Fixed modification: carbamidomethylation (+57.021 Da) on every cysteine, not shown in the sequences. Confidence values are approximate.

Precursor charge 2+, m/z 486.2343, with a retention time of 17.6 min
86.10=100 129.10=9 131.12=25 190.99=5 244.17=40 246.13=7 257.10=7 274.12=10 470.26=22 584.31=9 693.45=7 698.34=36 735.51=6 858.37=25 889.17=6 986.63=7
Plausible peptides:
* LCNNPEPK, 0.99
Elemental formula: C40H66N12O14S
Calculated monoisotopic mass: 970.4542 Da
Precursor error: -0.2 ppm
Bonds covered: 5 of 7
Precursor neutral mass: 970.454 Da
Order not fixed by the main ion series: P5-E6, P7-K8
Marked peaks:
imm L/I 86.10
y1-H2O 129.10
y2 244.17
a2 246.13
b2 274.12
y4 470.26
y5 584.31
y6 698.34
y7 858.37

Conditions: The biological source of the sample is Homo sapiens. Recorded for this sample: strain: OVCAR433; material: exosomes from cell culture; health: epithelial ovarian cancer; method: Q Exactive LC-MS/MS. The proteins were cleaved with trypsin. Fragmentation was done with HCD.